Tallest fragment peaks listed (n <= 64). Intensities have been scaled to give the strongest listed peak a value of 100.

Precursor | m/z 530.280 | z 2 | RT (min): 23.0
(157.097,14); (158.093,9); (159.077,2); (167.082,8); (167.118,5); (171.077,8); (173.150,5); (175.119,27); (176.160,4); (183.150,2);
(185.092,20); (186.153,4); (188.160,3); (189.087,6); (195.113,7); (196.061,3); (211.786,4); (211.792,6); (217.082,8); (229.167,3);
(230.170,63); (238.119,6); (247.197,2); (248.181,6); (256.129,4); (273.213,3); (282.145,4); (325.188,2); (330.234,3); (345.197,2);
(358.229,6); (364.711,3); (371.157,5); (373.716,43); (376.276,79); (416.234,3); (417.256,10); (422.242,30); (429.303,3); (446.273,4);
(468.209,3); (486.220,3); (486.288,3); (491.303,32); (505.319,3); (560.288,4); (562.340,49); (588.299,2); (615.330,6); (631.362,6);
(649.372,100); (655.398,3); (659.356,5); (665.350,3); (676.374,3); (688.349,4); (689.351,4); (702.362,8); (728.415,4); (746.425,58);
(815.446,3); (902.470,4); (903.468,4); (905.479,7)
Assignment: TDPPSADK[+229.1629] (almost certain, 99%)
Theoretical neutral mass: 1058.5447 Da | Explained intensity: 75% | Bond coverage: 6 of 7 | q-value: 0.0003 | Organism: Mus musculus
Peak annotations: 157.10 -> internal PS-28, 159.08 -> internal SA, 167.08 -> internal PS-18, 167.12 -> internal PP-28, 185.09 -> internal PS, 189.09 -> a2, 195.11 -> internal PP, 217.08 -> b2, 230.17 -> intact tag, 238.12 -> internal PSA-18, 256.13 -> internal PSA, 282.15 -> internal PPS, 325.19 -> y4(2+), 364.71 -> y5-18(2+), 371.16 -> internal PSAD, 373.72 -> y5(2+), 376.28 -> y1, 422.24 -> y6(2+), 468.21 -> internal PPSAD, 491.30 -> y2, 562.34 -> y3, 631.36 -> y4-18, 649.37 -> y4, 728.42 -> y5-18, 746.43 -> y5

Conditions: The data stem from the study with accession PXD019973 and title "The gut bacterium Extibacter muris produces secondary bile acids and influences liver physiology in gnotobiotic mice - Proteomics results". The sample derives from Mus musculus. Sample conditions: material: liver. Protease for the digest: trypsin. Instrument = Q Exactive HF.